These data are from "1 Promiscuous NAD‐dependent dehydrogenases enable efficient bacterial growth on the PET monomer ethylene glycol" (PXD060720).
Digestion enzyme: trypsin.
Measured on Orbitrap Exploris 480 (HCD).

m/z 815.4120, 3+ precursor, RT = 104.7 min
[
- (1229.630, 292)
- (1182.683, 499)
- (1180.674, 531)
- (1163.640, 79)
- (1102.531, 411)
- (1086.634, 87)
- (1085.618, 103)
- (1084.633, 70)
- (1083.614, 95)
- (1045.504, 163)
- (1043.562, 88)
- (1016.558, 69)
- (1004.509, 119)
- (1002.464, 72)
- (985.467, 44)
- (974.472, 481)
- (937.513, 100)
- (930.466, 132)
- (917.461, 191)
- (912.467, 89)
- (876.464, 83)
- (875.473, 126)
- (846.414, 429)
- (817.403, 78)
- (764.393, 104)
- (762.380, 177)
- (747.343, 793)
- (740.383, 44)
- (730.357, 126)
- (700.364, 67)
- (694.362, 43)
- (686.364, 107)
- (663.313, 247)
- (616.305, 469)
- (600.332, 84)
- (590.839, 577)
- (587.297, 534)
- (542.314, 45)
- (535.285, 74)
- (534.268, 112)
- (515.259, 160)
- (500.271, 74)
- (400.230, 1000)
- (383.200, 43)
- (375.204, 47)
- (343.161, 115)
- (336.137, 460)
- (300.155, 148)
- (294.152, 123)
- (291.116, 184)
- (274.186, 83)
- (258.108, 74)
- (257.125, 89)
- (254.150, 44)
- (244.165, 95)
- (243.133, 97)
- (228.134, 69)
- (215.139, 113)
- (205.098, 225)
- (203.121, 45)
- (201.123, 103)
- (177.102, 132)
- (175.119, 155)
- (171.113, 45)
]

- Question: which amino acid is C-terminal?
  R, arginine.

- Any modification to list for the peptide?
  No, none.

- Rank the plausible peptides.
  EKETLESILADIGAGAVMTDPAGR
Match confidence: very strong, 99%

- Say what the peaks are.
  175.119	y1+
400.230	y4+
515.259	y5+
616.305	y6+
747.343	y7+
846.414	y8+
917.461	y9+
974.472	y10+
1045.504	y11+
1102.531	y12+
730.357	b6+
817.403	b7+
930.466	b8+
1043.562	b9+
1229.630	b11+
700.364	b13++
764.393	b15++
383.200	y4-NH3+
912.467	b8-H2O+
171.113	IG internal
201.123	SI internal
215.139	TL internal
228.134	GAV internal
243.133	LE internal
257.125	GAGA internal
300.155	LAD internal

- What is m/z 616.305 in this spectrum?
  The peak at m/z 616.305 is assigned to y6+, which represents the last 6 residues (TDPAGR), charge 1+.

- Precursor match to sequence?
  The calculated value is m/z 815.4161, and the resulting error is -5.0 ppm.

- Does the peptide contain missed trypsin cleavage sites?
  After K2; 1 in total.